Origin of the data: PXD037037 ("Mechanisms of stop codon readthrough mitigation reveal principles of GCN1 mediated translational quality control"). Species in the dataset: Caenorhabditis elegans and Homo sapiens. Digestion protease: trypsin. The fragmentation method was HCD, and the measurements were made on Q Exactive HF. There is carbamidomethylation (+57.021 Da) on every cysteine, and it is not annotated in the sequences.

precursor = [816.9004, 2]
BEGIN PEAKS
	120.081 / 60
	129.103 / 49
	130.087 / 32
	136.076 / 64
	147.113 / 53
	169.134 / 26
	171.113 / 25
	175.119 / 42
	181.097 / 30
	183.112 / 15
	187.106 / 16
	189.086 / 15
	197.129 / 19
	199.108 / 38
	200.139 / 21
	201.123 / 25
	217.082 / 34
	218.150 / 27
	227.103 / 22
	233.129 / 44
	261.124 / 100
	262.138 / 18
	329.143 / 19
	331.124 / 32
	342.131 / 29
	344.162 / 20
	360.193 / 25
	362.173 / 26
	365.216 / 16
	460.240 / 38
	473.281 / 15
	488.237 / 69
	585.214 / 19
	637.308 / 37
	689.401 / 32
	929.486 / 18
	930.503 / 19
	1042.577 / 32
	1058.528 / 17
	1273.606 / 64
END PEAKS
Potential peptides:
#1 YPVPEDQDGPVAFAK 90%
PTMs: none
Formula: C75H109N17O24
Precursor mass error: +1.9 ppm
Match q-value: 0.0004
Protein: Beta carbonic anhydrase 1 (bca-1, Q22460)
Location: 254-268
Taxon: Caenorhabditis elegans
Fragment annotation: 120.081 -> imm. F, 129.103 -> y1-H2O, 130.087 -> y1-NH3, 136.076 -> imm. Y, 147.113 -> y1, 169.134 -> internal PV-CO, 171.113 -> internal VA, 197.129 -> internal PV, 199.108 -> internal PE-CO, 200.139 -> y2-H2O, 201.123 -> y2-NH3, 218.150 -> y2, 227.103 -> internal PE, 233.129 -> a2, 261.124 -> b2, 342.131 -> internal PED, 360.193 -> b3, 365.216 -> y3, 585.214 -> internal PEDQD, 637.308 -> y12++, 689.401 -> y7, 1273.606 -> y12